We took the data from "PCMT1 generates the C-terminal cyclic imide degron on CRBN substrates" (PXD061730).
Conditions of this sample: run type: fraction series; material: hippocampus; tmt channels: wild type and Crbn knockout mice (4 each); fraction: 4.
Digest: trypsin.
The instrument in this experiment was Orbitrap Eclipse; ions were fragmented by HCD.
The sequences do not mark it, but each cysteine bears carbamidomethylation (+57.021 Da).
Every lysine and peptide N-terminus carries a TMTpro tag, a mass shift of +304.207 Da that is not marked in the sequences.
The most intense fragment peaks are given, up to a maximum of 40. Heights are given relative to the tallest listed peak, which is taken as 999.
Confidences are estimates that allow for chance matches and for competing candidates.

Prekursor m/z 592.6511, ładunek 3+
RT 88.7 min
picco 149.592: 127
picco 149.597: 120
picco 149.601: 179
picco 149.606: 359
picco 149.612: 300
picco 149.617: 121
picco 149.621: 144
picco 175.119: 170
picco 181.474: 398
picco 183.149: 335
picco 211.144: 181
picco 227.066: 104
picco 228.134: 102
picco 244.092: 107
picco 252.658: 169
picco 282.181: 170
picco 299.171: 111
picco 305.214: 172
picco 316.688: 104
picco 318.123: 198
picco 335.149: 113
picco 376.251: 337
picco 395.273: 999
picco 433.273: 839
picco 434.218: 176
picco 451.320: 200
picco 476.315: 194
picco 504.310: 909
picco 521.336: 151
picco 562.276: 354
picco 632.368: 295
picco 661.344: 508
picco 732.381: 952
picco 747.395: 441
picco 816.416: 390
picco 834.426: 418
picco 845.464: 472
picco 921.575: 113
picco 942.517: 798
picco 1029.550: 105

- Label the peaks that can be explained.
  175.12 = y1+ +R | 335.15 = y2+ +C | 434.22 = y3+ +V | 562.28 = y4+ +Q | 661.34 = y5+ +V | 732.38 = y6+ +A | 845.46 = y7+ +L | 942.52 = y8+ +P | 1029.55 = y9+ +S | 376.25 = b1+ +A | 433.27 = b2+ +G | 504.31 = b3+ +A | 632.37 = b4+ +Q | 747.40 = b5+ +D | 834.43 = b6+ +S | 318.12 = y2-NH3+ | 816.42 = b6-H2O+ | 476.32 = a3+ | 183.15 = int PL-CO | 211.14 = int PL | 228.13 = int VQ | 244.09 = int QD | 282.18 = int PLA | 299.17 = int AVQ | 305.21 = cleaved tag

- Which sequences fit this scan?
  1. AGAQDSPLAVQVCR (99%)

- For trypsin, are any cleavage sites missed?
  No.

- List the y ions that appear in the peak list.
  y1, y2, y3, y4, y5, y6, y7, y8 and y9.

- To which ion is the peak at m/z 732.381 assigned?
  For m/z 732.381, the assignment is y6+: the last 6 residues (AVQVCR), charge 1+.